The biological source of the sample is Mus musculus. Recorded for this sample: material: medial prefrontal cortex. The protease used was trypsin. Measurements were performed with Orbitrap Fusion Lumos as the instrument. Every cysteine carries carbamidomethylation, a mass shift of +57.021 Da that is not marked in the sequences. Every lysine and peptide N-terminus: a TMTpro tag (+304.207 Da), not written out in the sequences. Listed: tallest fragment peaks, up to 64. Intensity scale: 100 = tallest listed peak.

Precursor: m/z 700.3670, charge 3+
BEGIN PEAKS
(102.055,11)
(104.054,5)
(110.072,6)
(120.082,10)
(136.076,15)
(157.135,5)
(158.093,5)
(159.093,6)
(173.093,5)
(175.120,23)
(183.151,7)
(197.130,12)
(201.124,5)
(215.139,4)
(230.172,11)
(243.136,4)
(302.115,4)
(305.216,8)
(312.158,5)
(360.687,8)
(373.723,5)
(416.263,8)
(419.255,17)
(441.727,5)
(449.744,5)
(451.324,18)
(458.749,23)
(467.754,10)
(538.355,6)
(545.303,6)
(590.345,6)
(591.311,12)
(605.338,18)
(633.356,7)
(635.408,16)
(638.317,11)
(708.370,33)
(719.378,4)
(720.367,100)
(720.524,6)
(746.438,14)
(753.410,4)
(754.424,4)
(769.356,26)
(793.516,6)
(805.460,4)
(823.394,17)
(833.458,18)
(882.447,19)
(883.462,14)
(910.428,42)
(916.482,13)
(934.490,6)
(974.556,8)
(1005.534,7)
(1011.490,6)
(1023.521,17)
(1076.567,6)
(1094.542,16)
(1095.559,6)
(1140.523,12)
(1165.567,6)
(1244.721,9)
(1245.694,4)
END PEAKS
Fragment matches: y1 +R at 175.120 | y3 +QL at 416.263 | y4 +E at 545.303 | y5 +Y at 708.370 | y6 +D at 823.394 | y7 +S at 910.428 | y8 +L at 1023.521 | y9 +A at 1094.542 | y10 +A at 1165.567 | b1 +N at 419.255 | b2 +W at 605.338 | b3 +D at 720.367 | b4 +L at 833.458 | b5 +T at 934.490 | b6 +A at 1005.534 | b7 +A at 1076.567 | y1-NH3 at 158.093 | b5-H2O at 916.482 | int(TA) at 173.093 | int(LT-H2O) at 197.130 | int(LS) at 201.124 | int(LT) at 215.139 | int(WD) at 302.115 | immonium E at 102.055 | immonium Y at 136.076 | immonium W at 159.093 | whole tag at 305.216
Best match: NWDLTAALSDYEQLR
ID confidence: confident
Mods: only the fixed ones | Molecular formula: C87[13C]7H144N22[15N]2O30 | Calculated monoisotopic mass: 2098.0656 Da | Mass error: +6.5 ppm | Explained intensity: 56% | Cleavages seen: 13 of 14 | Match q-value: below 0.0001 | Protein: OTU domain-containing protein 7A (Otud7a, Q8R554) | Protein positions: 53-67 | Neutral mass: 2098.079 Da
Another precursor seems to contribute: DSMMIEELLVPSK (3+), giving y2 at 538.355 | y3 at 635.408 | b3 at 638.317 | b4 at 769.356 | b7 at 1140.523